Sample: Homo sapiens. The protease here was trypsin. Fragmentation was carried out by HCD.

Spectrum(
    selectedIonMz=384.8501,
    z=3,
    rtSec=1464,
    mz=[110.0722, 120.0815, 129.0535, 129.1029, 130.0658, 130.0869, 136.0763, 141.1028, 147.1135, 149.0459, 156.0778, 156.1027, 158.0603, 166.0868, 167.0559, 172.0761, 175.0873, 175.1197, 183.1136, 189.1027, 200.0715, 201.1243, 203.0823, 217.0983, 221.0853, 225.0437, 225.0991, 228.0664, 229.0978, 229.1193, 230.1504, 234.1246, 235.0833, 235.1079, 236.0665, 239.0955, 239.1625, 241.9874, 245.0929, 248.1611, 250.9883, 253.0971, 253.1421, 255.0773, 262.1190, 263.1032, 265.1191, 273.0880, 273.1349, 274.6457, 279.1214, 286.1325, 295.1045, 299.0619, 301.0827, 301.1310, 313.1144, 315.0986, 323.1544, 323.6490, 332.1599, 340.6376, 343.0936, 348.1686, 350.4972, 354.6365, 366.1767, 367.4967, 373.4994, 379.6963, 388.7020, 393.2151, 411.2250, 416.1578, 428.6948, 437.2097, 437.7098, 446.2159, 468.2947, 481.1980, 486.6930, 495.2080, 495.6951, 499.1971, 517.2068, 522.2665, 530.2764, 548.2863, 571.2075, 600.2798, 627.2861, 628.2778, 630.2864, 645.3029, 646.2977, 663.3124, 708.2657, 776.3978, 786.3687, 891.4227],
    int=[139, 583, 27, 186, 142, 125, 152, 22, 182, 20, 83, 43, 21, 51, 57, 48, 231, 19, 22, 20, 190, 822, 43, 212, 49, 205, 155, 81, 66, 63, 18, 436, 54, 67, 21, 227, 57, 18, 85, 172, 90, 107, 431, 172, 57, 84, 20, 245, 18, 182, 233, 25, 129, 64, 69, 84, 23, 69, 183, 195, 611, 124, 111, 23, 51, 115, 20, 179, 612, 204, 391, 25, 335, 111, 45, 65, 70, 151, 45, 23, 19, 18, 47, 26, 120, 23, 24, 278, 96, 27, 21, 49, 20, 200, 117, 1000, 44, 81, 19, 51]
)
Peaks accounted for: [(110.0722, "imm H"), (120.0815, "imm F"), (129.1029, "y1-H2O"), (130.0869, "y1-NH3"), (136.0763, "imm Y"), (147.1135, "y1"), (201.1243, "DI-CO internal"), (229.1193, "DI internal"), (230.1504, "y2-H2O"), (234.1246, "a2"), (235.1079, "FD-CO internal"), (245.0929, "b2-NH3"), (248.1611, "y2"), (262.1190, "b2"), (263.1032, "FD internal"), (265.1191, "YT internal"), (273.1349, "HY-CO internal"), (274.6457, "y4²⁺"), (301.1310, "HY internal"), (323.1544, "y5-H2O²⁺"), (323.6490, "y5-NH3²⁺"), (332.1599, "y5²⁺"), (366.1767, "IN[Deamidated]H internal"), (379.6963, "y6-H2O²⁺"), (388.7020, "y6²⁺"), (393.2151, "y3-H2O"), (411.2250, "y3"), (416.1578, "N[Deamidated]HY internal"), (437.2097, "y7-H2O²⁺"), (437.7098, "y7-H2O²⁺ 13C"), (446.2159, "y7²⁺"), (495.2080, "b8-NH3²⁺"), (517.2068, "N[Deamidated]HYT internal"), (530.2764, "y4-H2O"), (548.2863, "y4"), (645.3029, "y5-H2O"), (663.3124, "y5"), (776.3978, "y6"), (891.4227, "y7")]
Peptide: NFDIN[Deamidated]HYTK
Confidence: 99%
Bonds covered: 7 of 8 | Species: Homo sapiens